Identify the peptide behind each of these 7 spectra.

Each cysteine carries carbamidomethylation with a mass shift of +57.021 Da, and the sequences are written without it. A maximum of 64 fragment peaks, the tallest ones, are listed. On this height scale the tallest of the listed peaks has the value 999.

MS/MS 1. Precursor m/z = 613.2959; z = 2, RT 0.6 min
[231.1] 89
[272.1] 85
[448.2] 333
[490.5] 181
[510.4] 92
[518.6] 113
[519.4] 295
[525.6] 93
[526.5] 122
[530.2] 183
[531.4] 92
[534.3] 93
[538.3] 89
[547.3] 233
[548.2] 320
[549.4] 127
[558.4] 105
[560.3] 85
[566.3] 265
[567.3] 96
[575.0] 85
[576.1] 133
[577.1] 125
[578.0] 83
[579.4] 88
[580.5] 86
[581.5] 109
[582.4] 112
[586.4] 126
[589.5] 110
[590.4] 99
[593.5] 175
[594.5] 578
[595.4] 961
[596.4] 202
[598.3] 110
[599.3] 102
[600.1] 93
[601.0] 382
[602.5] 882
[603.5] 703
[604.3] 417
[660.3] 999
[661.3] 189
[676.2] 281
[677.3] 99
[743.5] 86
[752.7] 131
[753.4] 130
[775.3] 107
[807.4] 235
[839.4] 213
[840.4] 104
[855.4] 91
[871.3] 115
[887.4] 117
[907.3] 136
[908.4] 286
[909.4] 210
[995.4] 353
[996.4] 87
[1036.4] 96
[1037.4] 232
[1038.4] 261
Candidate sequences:
1. TESTFPQYPR, confident, 99%
Elemental formula: C55H80N14O18
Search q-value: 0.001
Annotation:
[231.1] 89 <b2>
[272.1] 85 <y2>
[448.2] 333 <?>
[490.5] 181 <?>
[510.4] 92 <?>
[518.6] 113 <?>
[519.4] 295 <?>
[525.6] 93 <?>
[526.5] 122 <?>
[530.2] 183 <?>
[531.4] 92 <?>
[534.3] 93 <?>
[538.3] 89 <?>
[547.3] 233 <?>
[548.2] 320 <b5-H2O>
[549.4] 127 <b5-H2O M+1>
[558.4] 105 <?>
[560.3] 85 <?>
[566.3] 265 <b5>
[567.3] 96 <b5 M+1>
[575.0] 85 <?>
[576.1] 133 <?>
[577.1] 125 <?>
[578.0] 83 <?>
[579.4] 88 <?>
[580.5] 86 <?>
[581.5] 109 <?>
[582.4] 112 <?>
[586.4] 126 <?>
[589.5] 110 <?>
[590.4] 99 <?>
[593.5] 175 <?>
[594.5] 578 <?>
[595.4] 961 <?>
[596.4] 202 <?>
[598.3] 110 <?>
[599.3] 102 <?>
[600.1] 93 <?>
[601.0] 382 <?>
[602.5] 882 <?>
[603.5] 703 <?>
[604.3] 417 <?>
[660.3] 999 <y5>
[661.3] 189 <y5 M+1>
[676.2] 281 <?>
[677.3] 99 <?>
[743.5] 86 <?>
[752.7] 131 <?>
[753.4] 130 <?>
[775.3] 107 <?>
[807.4] 235 <y6>
[839.4] 213 <?>
[840.4] 104 <?>
[855.4] 91 <?>
[871.3] 115 <?>
[887.4] 117 <?>
[907.3] 136 <?>
[908.4] 286 <y7>
[909.4] 210 <y7 M+1>
[995.4] 353 <y8>
[996.4] 87 <y8 M+1>
[1036.4] 96 <?>
[1037.4] 232 <?>
[1038.4] 261 <?>

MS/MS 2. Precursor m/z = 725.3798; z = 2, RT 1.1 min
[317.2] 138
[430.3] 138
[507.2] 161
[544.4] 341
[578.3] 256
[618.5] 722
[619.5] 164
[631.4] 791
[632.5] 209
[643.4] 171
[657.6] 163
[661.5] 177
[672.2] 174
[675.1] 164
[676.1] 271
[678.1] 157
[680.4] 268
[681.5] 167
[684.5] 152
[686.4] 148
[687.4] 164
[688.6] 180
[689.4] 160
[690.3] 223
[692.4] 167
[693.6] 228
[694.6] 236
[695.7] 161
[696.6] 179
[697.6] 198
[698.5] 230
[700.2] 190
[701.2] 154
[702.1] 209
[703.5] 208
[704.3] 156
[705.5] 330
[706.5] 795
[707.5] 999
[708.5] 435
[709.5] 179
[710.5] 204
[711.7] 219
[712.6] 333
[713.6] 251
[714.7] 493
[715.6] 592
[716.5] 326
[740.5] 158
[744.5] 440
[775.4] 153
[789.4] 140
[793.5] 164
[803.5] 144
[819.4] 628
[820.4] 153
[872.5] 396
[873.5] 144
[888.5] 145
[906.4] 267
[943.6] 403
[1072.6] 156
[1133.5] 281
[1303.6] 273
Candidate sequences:
1. DVYEAQLSNLGIK, confident, 99%
Elemental formula: C64H104N16O22
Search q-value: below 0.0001
Annotation:
[317.2] 138 <y3>
[430.3] 138 <y4>
[507.2] 161 <b4>
[544.4] 341 <y5>
[578.3] 256 <b5>
[618.5] 722 <y11^2>
[619.5] 164 <?>
[631.4] 791 <y6>
[632.5] 209 <y6 M+1>
[643.4] 171 <?>
[657.6] 163 <?>
[661.5] 177 <?>
[672.2] 174 <?>
[675.1] 164 <?>
[676.1] 271 <?>
[678.1] 157 <?>
[680.4] 268 <?>
[681.5] 167 <?>
[684.5] 152 <?>
[686.4] 148 <?>
[687.4] 164 <?>
[688.6] 180 <?>
[689.4] 160 <?>
[690.3] 223 <?>
[692.4] 167 <?>
[693.6] 228 <?>
[694.6] 236 <?>
[695.7] 161 <?>
[696.6] 179 <?>
[697.6] 198 <?>
[698.5] 230 <?>
[700.2] 190 <?>
[701.2] 154 <?>
[702.1] 209 <?>
[703.5] 208 <?>
[704.3] 156 <?>
[705.5] 330 <?>
[706.5] 795 <?>
[707.5] 999 <?>
[708.5] 435 <?>
[709.5] 179 <?>
[710.5] 204 <?>
[711.7] 219 <?>
[712.6] 333 <?>
[713.6] 251 <?>
[714.7] 493 <?>
[715.6] 592 <?>
[716.5] 326 <?>
[740.5] 158 <?>
[744.5] 440 <y7>
[775.4] 153 <?>
[789.4] 140 <?>
[793.5] 164 <?>
[803.5] 144 <?>
[819.4] 628 <b7>
[820.4] 153 <b7 M+1>
[872.5] 396 <y8>
[873.5] 144 <y8 M+1>
[888.5] 145 <b8-H2O>
[906.4] 267 <b8>
[943.6] 403 <y9>
[1072.6] 156 <y10>
[1133.5] 281 <b10>
[1303.6] 273 <b12>

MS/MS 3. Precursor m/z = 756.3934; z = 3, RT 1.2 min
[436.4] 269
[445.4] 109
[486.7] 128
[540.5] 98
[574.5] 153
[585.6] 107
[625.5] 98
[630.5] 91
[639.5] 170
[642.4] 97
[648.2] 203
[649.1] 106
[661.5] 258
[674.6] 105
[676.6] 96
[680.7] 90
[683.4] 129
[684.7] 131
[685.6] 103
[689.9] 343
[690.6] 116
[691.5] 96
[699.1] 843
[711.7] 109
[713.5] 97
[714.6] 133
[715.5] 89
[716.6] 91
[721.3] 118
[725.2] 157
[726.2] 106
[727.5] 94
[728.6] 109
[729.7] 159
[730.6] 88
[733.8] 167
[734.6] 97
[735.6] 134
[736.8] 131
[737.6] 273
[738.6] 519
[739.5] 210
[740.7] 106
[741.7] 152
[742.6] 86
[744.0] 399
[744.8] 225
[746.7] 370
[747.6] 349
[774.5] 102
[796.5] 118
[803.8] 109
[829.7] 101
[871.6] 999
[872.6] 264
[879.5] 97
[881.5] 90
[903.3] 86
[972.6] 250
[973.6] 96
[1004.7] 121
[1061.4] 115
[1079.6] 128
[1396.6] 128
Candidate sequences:
1. LDLLHSVTAESETPLSEGQLK, confident, 99%
Elemental formula: C98H163N25O36
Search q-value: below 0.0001
Annotation:
[436.4] 269 <y8^2>
[445.4] 109 <y4>
[486.7] 128 <?>
[540.5] 98 <b10^2>
[574.5] 153 <y5>
[585.6] 107 <?>
[625.5] 98 <?>
[630.5] 91 <?>
[639.5] 170 <b12-H2O^2>
[642.4] 97 <?>
[648.2] 203 <?>
[649.1] 106 <?>
[661.5] 258 <y6>
[674.6] 105 <?>
[676.6] 96 <?>
[680.7] 90 <y19^3>
[683.4] 129 <?>
[684.7] 131 <?>
[685.6] 103 <?>
[689.9] 343 <b13-H2O^2>
[690.6] 116 <?>
[691.5] 96 <?>
[699.1] 843 <b13^2>
[711.7] 109 <?>
[713.5] 97 <?>
[714.6] 133 <?>
[715.5] 89 <?>
[716.6] 91 <?>
[721.3] 118 <?>
[725.2] 157 <?>
[726.2] 106 <?>
[727.5] 94 <?>
[728.6] 109 <?>
[729.7] 159 <?>
[730.6] 88 <?>
[733.8] 167 <?>
[734.6] 97 <?>
[735.6] 134 <?>
[736.8] 131 <?>
[737.6] 273 <?>
[738.6] 519 <b14-H2O^2>
[739.5] 210 <?>
[740.7] 106 <?>
[741.7] 152 <?>
[742.6] 86 <?>
[744.0] 399 <?>
[744.8] 225 <?>
[746.7] 370 <?>
[747.6] 349 <?>
[774.5] 102 <y7>
[796.5] 118 <?>
[803.8] 109 <?>
[829.7] 101 <?>
[871.6] 999 <y8>
[872.6] 264 <y8 M+1>
[879.5] 97 <b8>
[881.5] 90 <?>
[903.3] 86 <?>
[972.6] 250 <y9>
[973.6] 96 <y9 M+1>
[1004.7] 121 <b19^2>
[1061.4] 115 <b20^2>
[1079.6] 128 <b10>
[1396.6] 128 <b13>

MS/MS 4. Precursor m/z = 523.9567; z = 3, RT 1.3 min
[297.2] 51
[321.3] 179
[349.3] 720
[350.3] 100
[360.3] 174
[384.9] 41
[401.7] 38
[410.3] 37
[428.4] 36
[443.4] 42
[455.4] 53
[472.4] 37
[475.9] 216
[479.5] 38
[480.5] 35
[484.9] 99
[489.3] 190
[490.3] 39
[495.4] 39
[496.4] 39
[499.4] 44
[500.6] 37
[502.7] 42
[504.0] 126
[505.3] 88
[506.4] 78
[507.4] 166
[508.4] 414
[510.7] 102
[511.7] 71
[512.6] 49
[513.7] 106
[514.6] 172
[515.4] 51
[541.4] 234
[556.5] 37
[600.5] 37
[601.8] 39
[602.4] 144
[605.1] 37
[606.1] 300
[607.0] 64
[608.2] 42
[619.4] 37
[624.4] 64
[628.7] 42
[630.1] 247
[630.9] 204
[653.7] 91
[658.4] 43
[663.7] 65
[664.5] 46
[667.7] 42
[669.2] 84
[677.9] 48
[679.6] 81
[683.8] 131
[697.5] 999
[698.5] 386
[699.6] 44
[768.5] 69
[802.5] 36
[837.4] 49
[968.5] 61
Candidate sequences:
1. LGQQELVSILEGQR, fairly confident, 90%
Elemental formula: C67H116N20O23
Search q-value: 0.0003
Annotation:
[297.2] 51 <?>
[321.3] 179 <?>
[349.3] 720 <?>
[350.3] 100 <?>
[360.3] 174 <y3>
[384.9] 41 <?>
[401.7] 38 <?>
[410.3] 37 <b4-NH3>
[428.4] 36 <?>
[443.4] 42 <?>
[455.4] 53 <?>
[472.4] 37 <?>
[475.9] 216 <b9-H2O^2>
[479.5] 38 <?>
[480.5] 35 <?>
[484.9] 99 <b9^2>
[489.3] 190 <y4>
[490.3] 39 <y4 M+1>
[495.4] 39 <?>
[496.4] 39 <?>
[499.4] 44 <?>
[500.6] 37 <?>
[502.7] 42 <?>
[504.0] 126 <?>
[505.3] 88 <?>
[506.4] 78 <?>
[507.4] 166 <?>
[508.4] 414 <?>
[510.7] 102 <?>
[511.7] 71 <?>
[512.6] 49 <?>
[513.7] 106 <?>
[514.6] 172 <?>
[515.4] 51 <?>
[541.4] 234 <b10^2>
[556.5] 37 <?>
[600.5] 37 <?>
[601.8] 39 <?>
[602.4] 144 <y5>
[605.1] 37 <?>
[606.1] 300 <b11^2>
[607.0] 64 <?>
[608.2] 42 <?>
[619.4] 37 <?>
[624.4] 64 <?>
[628.7] 42 <?>
[630.1] 247 <?>
[630.9] 204 <?>
[653.7] 91 <?>
[658.4] 43 <?>
[663.7] 65 <?>
[664.5] 46 <?>
[667.7] 42 <?>
[669.2] 84 <b6>
[677.9] 48 <?>
[679.6] 81 <?>
[683.8] 131 <?>
[697.5] 999 <y6-H2O>
[698.5] 386 <?>
[699.6] 44 <?>
[768.5] 69 <b7>
[802.5] 36 <y7>
[837.4] 49 <?>
[968.5] 61 <b9>

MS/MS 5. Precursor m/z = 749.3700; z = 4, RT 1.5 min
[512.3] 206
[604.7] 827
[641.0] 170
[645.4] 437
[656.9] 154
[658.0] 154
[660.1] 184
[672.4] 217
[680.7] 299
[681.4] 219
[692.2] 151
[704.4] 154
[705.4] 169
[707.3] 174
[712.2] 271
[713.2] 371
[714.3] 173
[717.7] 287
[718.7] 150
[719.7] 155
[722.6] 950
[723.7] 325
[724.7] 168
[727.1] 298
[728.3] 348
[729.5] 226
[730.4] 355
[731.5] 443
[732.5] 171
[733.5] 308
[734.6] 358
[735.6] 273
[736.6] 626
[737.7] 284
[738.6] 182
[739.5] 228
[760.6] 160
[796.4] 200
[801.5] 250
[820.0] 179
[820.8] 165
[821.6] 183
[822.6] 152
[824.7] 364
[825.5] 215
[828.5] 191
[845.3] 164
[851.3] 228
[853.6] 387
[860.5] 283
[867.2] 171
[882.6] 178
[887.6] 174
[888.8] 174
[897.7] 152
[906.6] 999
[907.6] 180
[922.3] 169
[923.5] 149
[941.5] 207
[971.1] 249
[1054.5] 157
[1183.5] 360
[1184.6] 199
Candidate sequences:
1. LGDLIGEQDIEPLLQAANSDRDDAQAAR, fairly confident, 90%
Elemental formula: C124H204N38O48
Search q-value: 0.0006
Annotation:
[512.3] 206 <b5>
[604.7] 827 <y17^3>
[641.0] 170 <?>
[645.4] 437 <y12^2>
[656.9] 154 <?>
[658.0] 154 <?>
[660.1] 184 <?>
[672.4] 217 <?>
[680.7] 299 <?>
[681.4] 219 <?>
[692.2] 151 <?>
[704.4] 154 <?>
[705.4] 169 <?>
[707.3] 174 <?>
[712.2] 271 <?>
[713.2] 371 <?>
[714.3] 173 <?>
[717.7] 287 <?>
[718.7] 150 <?>
[719.7] 155 <?>
[722.6] 950 <?>
[723.7] 325 <?>
[724.7] 168 <?>
[727.1] 298 <?>
[728.3] 348 <?>
[729.5] 226 <?>
[730.4] 355 <?>
[731.5] 443 <?>
[732.5] 171 <?>
[733.5] 308 <?>
[734.6] 358 <?>
[735.6] 273 <?>
[736.6] 626 <?>
[737.7] 284 <?>
[738.6] 182 <?>
[739.5] 228 <?>
[760.6] 160 <?>
[796.4] 200 <?>
[801.5] 250 <y15^2>
[820.0] 179 <?>
[820.8] 165 <?>
[821.6] 183 <?>
[822.6] 152 <?>
[824.7] 364 <?>
[825.5] 215 <?>
[828.5] 191 <?>
[845.3] 164 <?>
[851.3] 228 <?>
[853.6] 387 <b16^2>
[860.5] 283 <?>
[867.2] 171 <?>
[882.6] 178 <?>
[887.6] 174 <?>
[888.8] 174 <?>
[897.7] 152 <?>
[906.6] 999 <y17^2>
[907.6] 180 <?>
[922.3] 169 <?>
[923.5] 149 <?>
[941.5] 207 <b9>
[971.1] 249 <y18^2>
[1054.5] 157 <b10>
[1183.5] 360 <b11>
[1184.6] 199 <b11 M+1>

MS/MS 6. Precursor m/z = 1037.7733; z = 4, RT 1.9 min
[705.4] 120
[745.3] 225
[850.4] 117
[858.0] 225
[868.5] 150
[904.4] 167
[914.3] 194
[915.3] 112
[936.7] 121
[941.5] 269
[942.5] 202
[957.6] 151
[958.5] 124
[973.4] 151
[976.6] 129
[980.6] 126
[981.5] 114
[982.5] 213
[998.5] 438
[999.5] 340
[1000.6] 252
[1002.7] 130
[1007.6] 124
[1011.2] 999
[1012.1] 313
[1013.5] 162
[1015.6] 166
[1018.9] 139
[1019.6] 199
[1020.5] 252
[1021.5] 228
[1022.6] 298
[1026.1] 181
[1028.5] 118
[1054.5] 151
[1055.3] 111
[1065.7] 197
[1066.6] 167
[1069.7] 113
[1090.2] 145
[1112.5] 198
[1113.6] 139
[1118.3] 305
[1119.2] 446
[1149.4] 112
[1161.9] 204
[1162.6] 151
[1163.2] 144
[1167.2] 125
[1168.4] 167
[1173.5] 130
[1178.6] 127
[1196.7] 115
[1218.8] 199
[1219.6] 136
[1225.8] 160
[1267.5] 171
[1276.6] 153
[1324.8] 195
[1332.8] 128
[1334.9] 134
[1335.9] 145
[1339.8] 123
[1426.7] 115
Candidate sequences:
1. ELASEVGSLLTYEATADLETEKVTIEGWNGPVEIDQIK, fairly confident, 90%
Elemental formula: C183H291N43O66
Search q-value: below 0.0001
Annotation:
[705.4] 120 <?>
[745.3] 225 <?>
[850.4] 117 <?>
[858.0] 225 <?>
[868.5] 150 <?>
[904.4] 167 <?>
[914.3] 194 <?>
[915.3] 112 <?>
[936.7] 121 <?>
[941.5] 269 <y8>
[942.5] 202 <y8 M+1>
[957.6] 151 <?>
[958.5] 124 <?>
[973.4] 151 <?>
[976.6] 129 <?>
[980.6] 126 <?>
[981.5] 114 <?>
[982.5] 213 <?>
[998.5] 438 <y9>
[999.5] 340 <?>
[1000.6] 252 <?>
[1002.7] 130 <?>
[1007.6] 124 <?>
[1011.2] 999 <?>
[1012.1] 313 <?>
[1013.5] 162 <?>
[1015.6] 166 <?>
[1018.9] 139 <?>
[1019.6] 199 <?>
[1020.5] 252 <?>
[1021.5] 228 <?>
[1022.6] 298 <?>
[1026.1] 181 <?>
[1028.5] 118 <?>
[1054.5] 151 <?>
[1055.3] 111 <?>
[1065.7] 197 <?>
[1066.6] 167 <?>
[1069.7] 113 <?>
[1090.2] 145 <?>
[1112.5] 198 <y10 or b21^2>
[1113.6] 139 <?>
[1118.3] 305 <?>
[1119.2] 446 <?>
[1149.4] 112 <?>
[1161.9] 204 <?>
[1162.6] 151 <?>
[1163.2] 144 <?>
[1167.2] 125 <?>
[1168.4] 167 <?>
[1173.5] 130 <?>
[1178.6] 127 <?>
[1196.7] 115 <?>
[1218.8] 199 <?>
[1219.6] 136 <?>
[1225.8] 160 <b23^2>
[1267.5] 171 <?>
[1276.6] 153 <?>
[1324.8] 195 <?>
[1332.8] 128 <b25^2>
[1334.9] 134 <?>
[1335.9] 145 <?>
[1339.8] 123 <?>
[1426.7] 115 <?>

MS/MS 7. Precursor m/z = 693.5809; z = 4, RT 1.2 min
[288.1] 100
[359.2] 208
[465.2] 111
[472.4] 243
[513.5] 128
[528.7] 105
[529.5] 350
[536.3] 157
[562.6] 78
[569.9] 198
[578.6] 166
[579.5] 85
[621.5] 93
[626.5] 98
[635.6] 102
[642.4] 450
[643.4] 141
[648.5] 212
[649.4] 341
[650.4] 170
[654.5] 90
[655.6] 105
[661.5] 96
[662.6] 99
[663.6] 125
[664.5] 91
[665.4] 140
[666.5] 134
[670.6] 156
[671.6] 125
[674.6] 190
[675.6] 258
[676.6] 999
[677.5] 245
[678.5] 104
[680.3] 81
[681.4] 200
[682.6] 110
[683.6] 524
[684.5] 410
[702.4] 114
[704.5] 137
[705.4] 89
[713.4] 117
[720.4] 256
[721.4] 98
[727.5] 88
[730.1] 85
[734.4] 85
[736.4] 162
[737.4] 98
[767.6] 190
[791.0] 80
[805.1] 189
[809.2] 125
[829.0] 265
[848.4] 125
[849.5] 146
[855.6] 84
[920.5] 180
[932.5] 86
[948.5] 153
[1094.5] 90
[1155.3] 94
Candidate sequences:
1. LTGYDAVCM[Oxidation]QPNSGAQGEYAGLLAIR, fairly confident, 90%
Elemental formula: C118H187N33O40S2
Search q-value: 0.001
Annotation:
[288.1] 100 <y2>
[359.2] 208 <y3>
[465.2] 111 <?>
[472.4] 243 <y4>
[513.5] 128 <?>
[528.7] 105 <?>
[529.5] 350 <?>
[536.3] 157 <?>
[562.6] 78 <?>
[569.9] 198 <?>
[578.6] 166 <?>
[579.5] 85 <?>
[621.5] 93 <b6>
[626.5] 98 <?>
[635.6] 102 <?>
[642.4] 450 <y6>
[643.4] 141 <y6 M+1>
[648.5] 212 <?>
[649.4] 341 <?>
[650.4] 170 <?>
[654.5] 90 <?>
[655.6] 105 <?>
[661.5] 96 <?>
[662.6] 99 <?>
[663.6] 125 <?>
[664.5] 91 <?>
[665.4] 140 <?>
[666.5] 134 <?>
[670.6] 156 <?>
[671.6] 125 <?>
[674.6] 190 <?>
[675.6] 258 <?>
[676.6] 999 <?>
[677.5] 245 <?>
[678.5] 104 <?>
[680.3] 81 <?>
[681.4] 200 <?>
[682.6] 110 <?>
[683.6] 524 <?>
[684.5] 410 <?>
[702.4] 114 <b7-H2O>
[704.5] 137 <?>
[705.4] 89 <?>
[713.4] 117 <y7>
[720.4] 256 <b7>
[721.4] 98 <b7 M+1>
[727.5] 88 <b13^2>
[730.1] 85 <?>
[734.4] 85 <?>
[736.4] 162 <?>
[737.4] 98 <?>
[767.6] 190 <?>
[791.0] 80 <?>
[805.1] 189 <?>
[809.2] 125 <y16^2>
[829.0] 265 <?>
[848.4] 125 <?>
[849.5] 146 <?>
[855.6] 84 <b16^2>
[920.5] 180 <?>
[932.5] 86 <?>
[948.5] 153 <b18^2>
[1094.5] 90 <?>
[1155.3] 94 <b10>

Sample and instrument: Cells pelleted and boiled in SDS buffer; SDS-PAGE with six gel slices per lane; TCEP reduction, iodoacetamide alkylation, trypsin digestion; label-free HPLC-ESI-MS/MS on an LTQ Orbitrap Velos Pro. The proteins were cleaved with trypsin. The peptides were measured on LTQ Orbitrap Velos. Fragments were measured at unit resolution, so match them within 0.5 m/z.